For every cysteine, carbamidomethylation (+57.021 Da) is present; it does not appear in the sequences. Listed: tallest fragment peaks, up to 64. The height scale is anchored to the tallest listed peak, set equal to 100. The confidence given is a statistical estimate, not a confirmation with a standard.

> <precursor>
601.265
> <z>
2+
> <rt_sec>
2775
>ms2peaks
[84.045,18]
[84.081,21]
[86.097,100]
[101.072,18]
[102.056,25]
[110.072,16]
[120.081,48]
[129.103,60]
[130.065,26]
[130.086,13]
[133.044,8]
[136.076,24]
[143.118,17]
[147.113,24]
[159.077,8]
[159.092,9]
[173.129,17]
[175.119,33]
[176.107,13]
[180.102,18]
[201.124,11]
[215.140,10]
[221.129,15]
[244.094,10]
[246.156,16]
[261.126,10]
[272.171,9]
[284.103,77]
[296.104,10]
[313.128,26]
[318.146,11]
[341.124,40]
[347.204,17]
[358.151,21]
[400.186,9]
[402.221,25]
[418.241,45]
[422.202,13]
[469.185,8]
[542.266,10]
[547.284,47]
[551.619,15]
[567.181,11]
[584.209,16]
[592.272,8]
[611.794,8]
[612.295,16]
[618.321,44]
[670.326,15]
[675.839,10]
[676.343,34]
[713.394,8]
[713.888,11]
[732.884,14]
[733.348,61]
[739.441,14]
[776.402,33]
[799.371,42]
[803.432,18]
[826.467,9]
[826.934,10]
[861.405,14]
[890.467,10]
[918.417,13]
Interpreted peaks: y1 +R 175.12, y2 +A 246.16, y3 +T 347.20, y4 +A 418.24, y5 +E 547.28, y6 +A 618.32, y7 +D 733.35, y8 +Q 861.41, b2 +WN(-17.03) 284.10, b3 +G 341.12, b4 +Q 469.19, b5 +D 584.21, y8-H2O++ 422.20, b5-NH3 567.18, a3 313.13, imm E-H2O 84.05, imm Q 101.07, imm E 102.06, imm W 159.09
Suggested sequence: WN(-17.03)GQDAEATAR
Estimated confidence: 70%

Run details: The sample material stems from Ectocarpus siliculosus. Experimental condition: strain: Ec32; material: histones from isolated nuclei; extract: acid-extracted histones, SDS-PAGE gel band, protease digest. The digest was prepared with trypsin. Instrument used: Q Exactive HF-X. Fragmentation used: HCD.